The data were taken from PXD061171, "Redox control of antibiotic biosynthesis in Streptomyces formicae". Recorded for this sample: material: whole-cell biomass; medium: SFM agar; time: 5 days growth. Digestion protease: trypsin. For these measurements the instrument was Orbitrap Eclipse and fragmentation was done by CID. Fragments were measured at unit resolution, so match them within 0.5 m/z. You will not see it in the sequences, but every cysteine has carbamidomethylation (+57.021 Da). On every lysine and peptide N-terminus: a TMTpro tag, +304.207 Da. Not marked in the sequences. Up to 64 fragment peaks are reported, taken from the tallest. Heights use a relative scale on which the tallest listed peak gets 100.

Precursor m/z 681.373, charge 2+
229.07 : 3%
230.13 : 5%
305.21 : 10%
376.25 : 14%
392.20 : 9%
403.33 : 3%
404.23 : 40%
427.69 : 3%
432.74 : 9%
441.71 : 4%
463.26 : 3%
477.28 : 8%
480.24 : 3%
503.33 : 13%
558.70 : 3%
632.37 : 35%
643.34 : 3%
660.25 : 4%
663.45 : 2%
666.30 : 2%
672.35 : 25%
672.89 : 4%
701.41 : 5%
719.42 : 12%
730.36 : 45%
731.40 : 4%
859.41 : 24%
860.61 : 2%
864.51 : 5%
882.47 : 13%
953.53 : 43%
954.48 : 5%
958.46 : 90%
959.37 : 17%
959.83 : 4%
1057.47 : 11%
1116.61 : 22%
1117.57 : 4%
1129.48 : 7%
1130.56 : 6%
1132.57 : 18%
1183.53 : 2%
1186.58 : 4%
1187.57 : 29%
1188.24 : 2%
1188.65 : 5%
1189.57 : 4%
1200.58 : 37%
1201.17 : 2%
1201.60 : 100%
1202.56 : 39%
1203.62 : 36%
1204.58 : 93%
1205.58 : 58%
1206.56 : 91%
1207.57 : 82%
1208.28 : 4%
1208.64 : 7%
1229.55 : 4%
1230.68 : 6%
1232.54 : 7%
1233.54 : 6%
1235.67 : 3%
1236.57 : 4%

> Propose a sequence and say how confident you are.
{"VVESYAYAR": 0.99}

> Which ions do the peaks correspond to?
229.07 [y2-NH3+]; 376.25 [a1+]; 392.20 [y3-NH3+]; 404.23 [b1+]; 463.26 [y4-NH3+]; 480.24 [y4+]; 503.33 [b2+]; 632.37 [b3+]; 643.34 [y5+]; 672.35 [parent-H2O++]; 701.41 [b4-H2O+]; 719.42 [b4+]; 730.36 [y6+]; 731.40 [y6+ iso1]; 859.41 [y7+]; 864.51 [b5-H2O+]; 882.47 [b5+]; 953.53 [b6+]; 954.48 [b6+ iso1]; 958.46 [y8+]; 959.37 [y8+ iso1]; 1116.61 [b7+]; 1117.57 [b7+ iso1]; 1187.57 [b8+]

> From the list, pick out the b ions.
b1, b2, b3, b4, b5, b6, b7 and b8.